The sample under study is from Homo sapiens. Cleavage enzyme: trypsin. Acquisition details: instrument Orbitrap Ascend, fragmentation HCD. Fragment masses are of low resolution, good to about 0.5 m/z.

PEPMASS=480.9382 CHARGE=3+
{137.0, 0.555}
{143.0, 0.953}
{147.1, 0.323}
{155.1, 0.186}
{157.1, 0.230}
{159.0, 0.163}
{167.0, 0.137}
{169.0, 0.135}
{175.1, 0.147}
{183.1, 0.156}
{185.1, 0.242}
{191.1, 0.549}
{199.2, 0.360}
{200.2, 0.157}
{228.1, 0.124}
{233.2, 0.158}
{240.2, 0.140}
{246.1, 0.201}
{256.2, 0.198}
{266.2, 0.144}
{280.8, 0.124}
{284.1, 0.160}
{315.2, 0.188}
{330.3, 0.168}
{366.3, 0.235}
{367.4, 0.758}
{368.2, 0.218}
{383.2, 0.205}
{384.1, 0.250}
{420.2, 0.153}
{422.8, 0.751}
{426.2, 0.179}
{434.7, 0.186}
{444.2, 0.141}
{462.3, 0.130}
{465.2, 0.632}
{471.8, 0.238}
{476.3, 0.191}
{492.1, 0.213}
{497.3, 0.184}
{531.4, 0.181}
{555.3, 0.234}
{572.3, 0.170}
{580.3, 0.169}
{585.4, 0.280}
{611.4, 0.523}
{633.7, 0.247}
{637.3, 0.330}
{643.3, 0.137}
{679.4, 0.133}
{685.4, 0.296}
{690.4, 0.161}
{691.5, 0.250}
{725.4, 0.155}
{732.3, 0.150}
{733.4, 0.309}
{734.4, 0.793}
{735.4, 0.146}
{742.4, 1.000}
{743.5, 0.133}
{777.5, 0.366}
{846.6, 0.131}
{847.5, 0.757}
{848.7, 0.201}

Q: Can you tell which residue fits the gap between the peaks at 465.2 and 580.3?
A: A gap of 115.1 fits aspartate (D), residue mass 115.0.

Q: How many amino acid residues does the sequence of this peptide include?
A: Residue count: 15.

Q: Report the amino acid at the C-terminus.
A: Lysine, written K.

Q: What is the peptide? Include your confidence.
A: SSPSVK[+8.0142]PAVDPAAAK[+8.0142]
Reliability: firm
Other contenders: none

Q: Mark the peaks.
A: y1 155.1 | y5 465.2 | y6 580.3 | y7 679.4 | y9 847.5 | y12++ 585.4 | b2 175.1 | b7 691.5 | b2-H2O 157.1 | a2 147.1 | y9 isotope 848.7

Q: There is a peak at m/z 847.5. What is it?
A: The ion observed at m/z 847.5 is y9. It represents the last 9 residues (PAVDPAAAK), charge 1+.

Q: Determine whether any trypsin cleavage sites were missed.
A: Missed sites: 0.